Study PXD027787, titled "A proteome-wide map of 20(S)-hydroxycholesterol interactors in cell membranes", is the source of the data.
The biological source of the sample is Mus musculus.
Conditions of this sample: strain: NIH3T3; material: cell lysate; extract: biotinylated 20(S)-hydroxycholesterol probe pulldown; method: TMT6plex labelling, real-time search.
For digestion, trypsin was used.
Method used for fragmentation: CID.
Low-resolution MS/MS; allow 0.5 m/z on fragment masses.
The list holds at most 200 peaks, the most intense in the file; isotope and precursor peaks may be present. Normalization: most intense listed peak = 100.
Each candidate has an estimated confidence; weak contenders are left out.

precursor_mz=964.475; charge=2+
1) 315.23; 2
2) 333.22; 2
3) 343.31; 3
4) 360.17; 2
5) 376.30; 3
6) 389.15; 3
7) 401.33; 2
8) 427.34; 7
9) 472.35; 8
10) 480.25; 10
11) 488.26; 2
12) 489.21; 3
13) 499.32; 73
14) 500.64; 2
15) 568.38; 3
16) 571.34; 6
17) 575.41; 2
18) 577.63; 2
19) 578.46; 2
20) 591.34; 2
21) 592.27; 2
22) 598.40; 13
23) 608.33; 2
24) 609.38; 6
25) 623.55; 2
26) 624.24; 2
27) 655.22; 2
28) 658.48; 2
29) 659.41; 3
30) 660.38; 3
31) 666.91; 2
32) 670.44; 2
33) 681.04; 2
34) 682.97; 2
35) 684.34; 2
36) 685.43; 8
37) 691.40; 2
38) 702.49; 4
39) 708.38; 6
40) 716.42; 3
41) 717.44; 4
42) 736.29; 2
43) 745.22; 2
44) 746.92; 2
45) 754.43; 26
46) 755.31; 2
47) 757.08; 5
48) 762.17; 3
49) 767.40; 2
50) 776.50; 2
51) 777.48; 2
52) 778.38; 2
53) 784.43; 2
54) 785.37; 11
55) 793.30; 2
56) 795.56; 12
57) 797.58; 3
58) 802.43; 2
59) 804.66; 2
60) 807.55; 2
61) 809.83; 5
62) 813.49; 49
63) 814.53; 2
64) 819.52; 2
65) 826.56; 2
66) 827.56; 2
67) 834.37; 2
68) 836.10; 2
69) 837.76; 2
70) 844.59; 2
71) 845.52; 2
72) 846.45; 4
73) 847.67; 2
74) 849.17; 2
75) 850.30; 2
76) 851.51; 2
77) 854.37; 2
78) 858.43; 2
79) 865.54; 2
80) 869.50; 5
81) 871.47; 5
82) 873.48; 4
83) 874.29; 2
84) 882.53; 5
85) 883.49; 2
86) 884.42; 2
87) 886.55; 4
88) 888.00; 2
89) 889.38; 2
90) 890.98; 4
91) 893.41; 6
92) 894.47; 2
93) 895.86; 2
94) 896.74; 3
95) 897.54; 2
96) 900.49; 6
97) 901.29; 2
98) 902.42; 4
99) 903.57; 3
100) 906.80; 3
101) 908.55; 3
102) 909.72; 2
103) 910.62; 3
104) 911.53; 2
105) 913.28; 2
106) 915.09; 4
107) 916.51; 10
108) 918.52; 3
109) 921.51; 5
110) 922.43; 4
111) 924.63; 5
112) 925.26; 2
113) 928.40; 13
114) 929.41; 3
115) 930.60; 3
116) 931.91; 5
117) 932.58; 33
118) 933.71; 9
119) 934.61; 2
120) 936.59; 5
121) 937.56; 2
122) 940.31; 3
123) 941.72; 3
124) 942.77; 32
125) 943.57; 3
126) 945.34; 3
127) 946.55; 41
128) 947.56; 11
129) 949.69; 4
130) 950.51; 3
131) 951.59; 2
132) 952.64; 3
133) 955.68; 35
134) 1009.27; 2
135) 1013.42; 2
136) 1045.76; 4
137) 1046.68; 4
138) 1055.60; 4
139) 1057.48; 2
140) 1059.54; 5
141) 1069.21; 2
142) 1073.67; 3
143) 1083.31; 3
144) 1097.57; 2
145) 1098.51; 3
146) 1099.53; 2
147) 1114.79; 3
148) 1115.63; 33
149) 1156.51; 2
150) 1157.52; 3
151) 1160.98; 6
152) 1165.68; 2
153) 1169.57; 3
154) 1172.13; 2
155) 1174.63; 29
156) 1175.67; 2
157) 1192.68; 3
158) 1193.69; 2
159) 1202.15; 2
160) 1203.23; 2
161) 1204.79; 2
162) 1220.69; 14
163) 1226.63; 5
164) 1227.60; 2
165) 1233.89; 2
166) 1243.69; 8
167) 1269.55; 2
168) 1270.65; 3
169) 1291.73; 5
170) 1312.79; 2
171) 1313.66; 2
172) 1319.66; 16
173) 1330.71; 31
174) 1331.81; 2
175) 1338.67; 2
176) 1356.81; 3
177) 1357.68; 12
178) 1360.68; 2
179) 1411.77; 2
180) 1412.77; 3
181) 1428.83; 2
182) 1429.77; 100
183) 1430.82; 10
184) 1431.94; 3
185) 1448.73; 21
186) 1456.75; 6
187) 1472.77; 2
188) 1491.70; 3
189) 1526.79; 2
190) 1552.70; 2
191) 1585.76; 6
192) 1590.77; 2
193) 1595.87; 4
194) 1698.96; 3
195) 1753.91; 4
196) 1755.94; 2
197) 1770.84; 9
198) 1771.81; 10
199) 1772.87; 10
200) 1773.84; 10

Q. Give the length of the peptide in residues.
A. Number of residues: 14.

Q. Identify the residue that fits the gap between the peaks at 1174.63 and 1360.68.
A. The gap comes to 186.05. The residue that fits is tryptophan (W), residue mass 186.08.

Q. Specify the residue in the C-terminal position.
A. Arginine, i.e. R.

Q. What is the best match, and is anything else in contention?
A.
1) [TMT6plex]-LEVSTNGEDWMVYR (confident, 99%)

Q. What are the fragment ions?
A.
m/z 955.68: precursor-H2O 2+
m/z 1174.63: b9
m/z 754.43: y5
m/z 1357.68: y11
m/z 472.35: b2
m/z 1585.76: y13
m/z 1456.75: y12
m/z 571.34: b3
m/z 1059.54: b8
m/z 869.50: y6
m/z 1753.91: b13
m/z 1055.60: y8
m/z 873.48: b6
m/z 1270.65: y10
m/z 1157.52: b9-NH3
m/z 1491.70: b11
m/z 1169.57: y9
m/z 568.38: y4
m/z 343.31: b1
m/z 930.60: b7
m/z 755.31: y5 13C
m/z 1360.68: b10
m/z 658.48: b4
m/z 874.29: b6 13C
m/z 1175.67: b9 13C

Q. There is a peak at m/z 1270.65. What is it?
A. You are looking at y10 at m/z 1270.65, which corresponds to the last 10 residues (TNGEDWMVYR), charge 1+.

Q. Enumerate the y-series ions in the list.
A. y4, y5, y6, y8, y9, y10, y11, y12 and y13.

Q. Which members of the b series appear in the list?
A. b1, b2, b3, b4, b6, b7, b8, b9, b10, b11 and b13.